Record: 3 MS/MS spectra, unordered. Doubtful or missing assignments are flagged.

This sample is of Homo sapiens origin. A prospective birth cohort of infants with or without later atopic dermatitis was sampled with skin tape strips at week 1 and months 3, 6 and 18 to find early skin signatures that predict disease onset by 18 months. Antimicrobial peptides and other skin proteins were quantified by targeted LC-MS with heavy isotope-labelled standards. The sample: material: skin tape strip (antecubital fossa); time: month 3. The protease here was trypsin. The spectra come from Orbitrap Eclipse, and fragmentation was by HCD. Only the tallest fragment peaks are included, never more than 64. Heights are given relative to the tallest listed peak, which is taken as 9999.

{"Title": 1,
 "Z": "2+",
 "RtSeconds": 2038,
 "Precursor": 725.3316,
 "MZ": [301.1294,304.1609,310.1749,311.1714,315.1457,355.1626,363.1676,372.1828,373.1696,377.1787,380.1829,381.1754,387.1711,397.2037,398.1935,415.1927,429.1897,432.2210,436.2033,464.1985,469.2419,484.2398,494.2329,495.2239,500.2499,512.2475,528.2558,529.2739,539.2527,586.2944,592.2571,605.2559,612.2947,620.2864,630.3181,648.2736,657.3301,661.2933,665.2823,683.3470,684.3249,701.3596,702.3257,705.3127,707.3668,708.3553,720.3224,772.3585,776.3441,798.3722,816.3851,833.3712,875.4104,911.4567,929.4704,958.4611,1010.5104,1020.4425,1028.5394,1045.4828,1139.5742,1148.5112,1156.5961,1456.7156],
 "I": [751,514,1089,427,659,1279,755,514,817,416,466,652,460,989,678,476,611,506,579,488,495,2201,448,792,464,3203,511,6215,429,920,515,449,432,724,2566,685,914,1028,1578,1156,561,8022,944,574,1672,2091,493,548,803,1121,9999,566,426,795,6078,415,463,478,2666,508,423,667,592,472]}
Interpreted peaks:
684.3249 y6-NH3
363.1676 a3
Possible identities:
1. ENFPNFLSGC(cam)EK(+8), probability 60%
2. DGLEFADADAPTAR as its M+1 isotope, probability 10%
Different peptides fit this precursor.

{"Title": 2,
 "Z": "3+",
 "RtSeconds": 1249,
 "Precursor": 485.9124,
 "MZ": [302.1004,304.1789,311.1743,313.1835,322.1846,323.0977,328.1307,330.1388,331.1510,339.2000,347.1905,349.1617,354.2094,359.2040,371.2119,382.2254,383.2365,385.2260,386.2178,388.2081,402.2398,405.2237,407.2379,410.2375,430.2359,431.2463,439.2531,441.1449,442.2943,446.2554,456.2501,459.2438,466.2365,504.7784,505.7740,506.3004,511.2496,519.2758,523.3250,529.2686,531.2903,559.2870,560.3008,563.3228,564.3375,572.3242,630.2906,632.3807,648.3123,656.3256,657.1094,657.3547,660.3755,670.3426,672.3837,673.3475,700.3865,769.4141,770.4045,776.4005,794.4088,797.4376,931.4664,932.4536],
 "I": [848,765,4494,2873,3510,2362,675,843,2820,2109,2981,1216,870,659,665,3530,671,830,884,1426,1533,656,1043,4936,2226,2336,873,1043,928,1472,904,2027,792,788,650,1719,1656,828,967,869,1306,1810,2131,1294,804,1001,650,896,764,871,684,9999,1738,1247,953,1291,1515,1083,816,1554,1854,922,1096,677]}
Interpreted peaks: nothing assigned
Possible identities: no peptide assigned

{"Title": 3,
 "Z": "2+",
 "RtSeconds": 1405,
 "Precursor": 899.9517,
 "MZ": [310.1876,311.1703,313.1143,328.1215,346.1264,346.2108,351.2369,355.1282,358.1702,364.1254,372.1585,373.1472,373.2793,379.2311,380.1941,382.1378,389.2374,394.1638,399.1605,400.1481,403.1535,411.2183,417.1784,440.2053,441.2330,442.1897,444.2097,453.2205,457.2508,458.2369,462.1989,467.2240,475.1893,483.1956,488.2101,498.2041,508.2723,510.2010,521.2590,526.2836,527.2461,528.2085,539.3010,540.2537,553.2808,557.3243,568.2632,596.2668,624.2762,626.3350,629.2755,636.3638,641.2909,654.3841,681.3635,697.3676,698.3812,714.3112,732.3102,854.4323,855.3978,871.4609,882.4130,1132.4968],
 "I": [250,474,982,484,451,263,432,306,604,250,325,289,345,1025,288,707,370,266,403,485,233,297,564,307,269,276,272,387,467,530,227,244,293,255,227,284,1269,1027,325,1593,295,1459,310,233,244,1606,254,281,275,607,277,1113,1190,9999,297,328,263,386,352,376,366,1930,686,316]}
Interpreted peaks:
871.4609 y16²⁺
Possible identities:
1. GFGHIGIAVPDVYSAC(cam)K(+8), probability 45%